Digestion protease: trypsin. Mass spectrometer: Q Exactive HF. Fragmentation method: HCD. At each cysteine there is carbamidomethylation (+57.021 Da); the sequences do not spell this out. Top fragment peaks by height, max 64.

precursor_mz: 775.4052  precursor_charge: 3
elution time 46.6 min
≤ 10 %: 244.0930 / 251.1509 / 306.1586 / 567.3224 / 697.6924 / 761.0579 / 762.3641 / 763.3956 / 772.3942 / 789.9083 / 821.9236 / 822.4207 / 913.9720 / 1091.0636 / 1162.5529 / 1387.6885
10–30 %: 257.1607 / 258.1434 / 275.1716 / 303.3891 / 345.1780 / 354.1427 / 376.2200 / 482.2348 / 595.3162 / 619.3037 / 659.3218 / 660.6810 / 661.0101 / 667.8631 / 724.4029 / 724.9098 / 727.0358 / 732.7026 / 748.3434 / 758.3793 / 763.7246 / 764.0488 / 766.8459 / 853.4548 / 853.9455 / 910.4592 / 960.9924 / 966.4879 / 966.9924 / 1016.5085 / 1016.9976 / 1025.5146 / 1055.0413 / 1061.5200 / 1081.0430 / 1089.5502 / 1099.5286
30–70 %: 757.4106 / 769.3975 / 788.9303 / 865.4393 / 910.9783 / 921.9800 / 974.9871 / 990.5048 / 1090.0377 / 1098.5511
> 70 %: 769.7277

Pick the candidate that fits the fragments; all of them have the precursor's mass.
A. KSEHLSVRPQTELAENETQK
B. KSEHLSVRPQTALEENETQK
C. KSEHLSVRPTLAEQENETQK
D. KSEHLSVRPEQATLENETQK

The peptide is KSEHLSVRPQTALEENETQK (B).

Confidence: firm, 99%
Peak identities:
- 769.7277: precursor-NH3^3
- 865.4393: y(15)^2
- 921.9800: y(16)^2
- 990.5048: y(17)^2
- 1098.5511: y(19)^2
- 1090.0377: y(19)-NH3^2
- 974.9871: b(17)^2
- 769.3975: precursor-H2O^3
- 788.9303: b(14)^2
- 482.2348: b(4)
- 732.7026: y(19)^3
- 376.2200: y(3)
- 258.1434: y(2)-NH3
- 853.4548: b(15)^2
- 1016.9976: b(18)-NH3^2
- 595.3162: b(5)
- 1025.5146: b(18)^2
- 910.4592: b(16)^2
- 1016.5085: b(18)-H2O^2
- 661.0101: y(17)^3 M+1
- 275.1716: y(2)
- 1089.5502: b(19)^2
- 257.1607: y(2)-H2O
- 966.9924: b(17)-NH3^2 M+1
- 1055.0413: y(18)^2
- 1081.0430: b(19)-NH3^2
- 748.3434: y(6)
- 345.1780: b(3)
- 724.9098: b(13)^2 M+1
- 667.8631: b(12)^2
- 619.3037: y(5)
- 354.1427: internal-SEH
- 660.6810: y(17)^3
- 966.4879: b(17)-NH3^2
- 724.4029: b(13)^2
- 1061.5200: y(9)
- 567.3224: a(5)
- 822.4207: y(14)^2 M+1
- 1387.6885: y(12)
- 251.1509: internal-HL
- 772.3942: y(13)^2
- 763.3956: b(7)-H2O
- 244.0930: internal-EN
- 1162.5529: y(10)
- 821.9236: y(14)^2